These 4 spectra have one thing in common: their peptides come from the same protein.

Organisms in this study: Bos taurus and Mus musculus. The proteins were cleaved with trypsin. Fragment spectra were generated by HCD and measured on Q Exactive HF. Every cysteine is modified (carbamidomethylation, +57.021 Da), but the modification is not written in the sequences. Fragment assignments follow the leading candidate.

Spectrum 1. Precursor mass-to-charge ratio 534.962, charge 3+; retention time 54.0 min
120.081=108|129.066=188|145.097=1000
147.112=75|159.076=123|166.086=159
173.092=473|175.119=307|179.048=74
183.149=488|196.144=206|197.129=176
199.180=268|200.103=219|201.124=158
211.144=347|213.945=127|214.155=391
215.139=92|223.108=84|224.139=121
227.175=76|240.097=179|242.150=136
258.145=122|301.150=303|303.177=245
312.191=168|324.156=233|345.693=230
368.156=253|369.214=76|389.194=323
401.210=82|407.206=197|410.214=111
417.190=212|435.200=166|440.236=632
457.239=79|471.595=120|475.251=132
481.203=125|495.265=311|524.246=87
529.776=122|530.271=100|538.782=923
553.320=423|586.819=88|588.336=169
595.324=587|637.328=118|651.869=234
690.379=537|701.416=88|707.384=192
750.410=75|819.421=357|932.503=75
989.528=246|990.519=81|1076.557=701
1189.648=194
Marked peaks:
- 175.119: y1 +R
- 303.177: y2 +Q
- 440.236: y3 +H
- 553.320: y4 +L
- 690.379: y5 +H
- 345.693: y5(2+)
- 819.421: y6 +E
- 410.214: y6(2+)
- 932.503: y7 +L
- 989.528: y8 +G
- 495.265: y8(2+)
- 1076.557: y9 +S
- 538.782: y9(2+)
- 1189.648: y10 +I
- 595.324: y10(2+)
- 651.869: y11(2+) +I
- 173.092: b2 +TA
- 301.150: b3 +Q
- 401.210: y6-H2O(2+)
- 529.776: y9-H2O(2+)
- 530.271: y9-NH3(2+)
- 707.384: y12-NH3(2+)
- 145.097: a2
- 199.180: II-CO internal
- 200.103: AQ internal
- 201.124: IS internal
- 214.155: QI-CO internal
- 227.175: II internal
- 242.150: QI internal
- 258.145: ISG internal
Potential peptides: {"TAQIISGLEHLHQR": "secure"}

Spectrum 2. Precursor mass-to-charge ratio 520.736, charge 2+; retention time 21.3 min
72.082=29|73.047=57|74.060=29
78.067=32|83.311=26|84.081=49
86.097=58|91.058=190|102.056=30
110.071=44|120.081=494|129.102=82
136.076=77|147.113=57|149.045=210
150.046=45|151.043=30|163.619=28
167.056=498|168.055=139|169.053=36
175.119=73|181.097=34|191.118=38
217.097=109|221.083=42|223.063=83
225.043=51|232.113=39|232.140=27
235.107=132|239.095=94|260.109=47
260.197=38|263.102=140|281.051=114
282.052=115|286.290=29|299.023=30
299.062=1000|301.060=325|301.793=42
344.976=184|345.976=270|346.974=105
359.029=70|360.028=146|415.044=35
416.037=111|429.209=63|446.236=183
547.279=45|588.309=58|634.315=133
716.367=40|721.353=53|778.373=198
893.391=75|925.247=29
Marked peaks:
- 175.119: y1 +R
- 446.236: y4 +PSS
- 547.279: y5 +T
- 634.315: y6 +S
- 721.353: y7 +S
- 778.373: y8 +G
- 893.391: y9 +D
- 263.102: b2 +FD
- 429.209: y4-NH3
- 235.107: a2
- 74.060: imm(T)
- 120.081: imm(F)
Potential peptides: {"FDGSSTPSSR": "secure"}

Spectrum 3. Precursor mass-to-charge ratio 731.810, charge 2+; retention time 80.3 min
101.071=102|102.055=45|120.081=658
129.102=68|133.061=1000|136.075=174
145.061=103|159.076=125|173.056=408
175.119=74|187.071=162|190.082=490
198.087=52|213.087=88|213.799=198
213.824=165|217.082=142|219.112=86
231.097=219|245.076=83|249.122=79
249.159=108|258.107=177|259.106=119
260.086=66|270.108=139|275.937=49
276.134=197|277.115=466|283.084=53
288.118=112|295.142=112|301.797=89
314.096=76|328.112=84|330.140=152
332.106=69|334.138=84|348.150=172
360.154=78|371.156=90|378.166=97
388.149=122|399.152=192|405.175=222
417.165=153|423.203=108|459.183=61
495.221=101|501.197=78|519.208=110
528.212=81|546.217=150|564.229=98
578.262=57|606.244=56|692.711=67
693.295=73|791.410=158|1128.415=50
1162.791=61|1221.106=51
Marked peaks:
- 133.061: y1 +N
- 190.082: y2 +G
- 277.115: y3 +S
- 348.150: y4 +A
- 495.221: y5 +F
- 187.071: b2 +AD
- 288.118: b3 +T
- 417.165: b4 +E
- 564.229: b5 +F
- 173.056: y2-NH3
- 259.106: y3-H2O
- 260.086: y3-NH3
- 330.140: y4-H2O
- 606.244: y6-H2O
- 270.108: b3-H2O
- 399.152: b4-H2O
- 546.217: b5-H2O
- 693.295: b6-H2O
- 159.076: a2
- 145.061: SG internal
- 213.087: TE-H2O internal
- 217.082: DT internal
- 219.112: FA internal
- 231.097: TE internal
- 258.107: QE internal
- 276.134: FQ internal
- 295.142: FF internal
- 360.154: TEF-H2O internal
- 378.166: TEF internal
- 405.175: FQE internal
- 423.203: FFQ internal
- 101.071: imm(Q)
- 102.055: imm(E)
- 120.081: imm(F)
Potential peptides: {"ADTEFFQEFASGN": "secure"}

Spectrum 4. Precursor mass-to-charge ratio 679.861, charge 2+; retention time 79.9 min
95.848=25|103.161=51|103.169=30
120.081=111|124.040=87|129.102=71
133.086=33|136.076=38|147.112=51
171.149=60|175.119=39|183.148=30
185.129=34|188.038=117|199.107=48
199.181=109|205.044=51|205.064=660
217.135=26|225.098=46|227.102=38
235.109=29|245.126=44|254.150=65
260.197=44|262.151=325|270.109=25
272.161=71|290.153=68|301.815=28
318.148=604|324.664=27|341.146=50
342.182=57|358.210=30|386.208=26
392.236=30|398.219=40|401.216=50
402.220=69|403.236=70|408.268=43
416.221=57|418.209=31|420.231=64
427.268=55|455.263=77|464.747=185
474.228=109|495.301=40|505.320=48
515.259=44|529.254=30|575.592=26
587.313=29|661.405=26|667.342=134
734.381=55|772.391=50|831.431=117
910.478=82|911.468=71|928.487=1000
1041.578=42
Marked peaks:
- 175.119: y1 +R
- 262.151: y2 +S
- 474.228: y4 +PD
- 587.313: y5 +I
- 734.381: y6 +F
- 831.431: y7 +P
- 416.221: y7(2+)
- 928.487: y8 +P
- 464.747: y8(2+)
- 1041.578: y9 +I
- 205.064: b2 +GM[Oxidation]
- 318.148: b3 +L
- 245.126: y2-NH3
- 910.478: y8-H2O
- 911.468: y8-NH3
- 254.150: b3-CH4SO
- 290.153: a3
- 342.182: PPF internal
- 358.210: PFI internal
- 455.263: IPPF internal
- 667.342: PPFIPD internal
- 120.081: imm(F)
Potential peptides: {"GM[Oxidation]LIPPFIPDSR": "secure"}

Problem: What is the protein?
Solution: Rhodopsin kinase GRK1 (Grk1, Q9WVL4, Mus musculus).

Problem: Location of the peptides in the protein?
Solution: FDGSSTPSSR (22-31), TAQIISGLEHLHQR (298-311), GMLIPPFIPDSR (466-477), ADTEFFQEFASGN (501-513).

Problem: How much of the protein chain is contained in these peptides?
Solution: 49 of 564 amino acid residues (9%).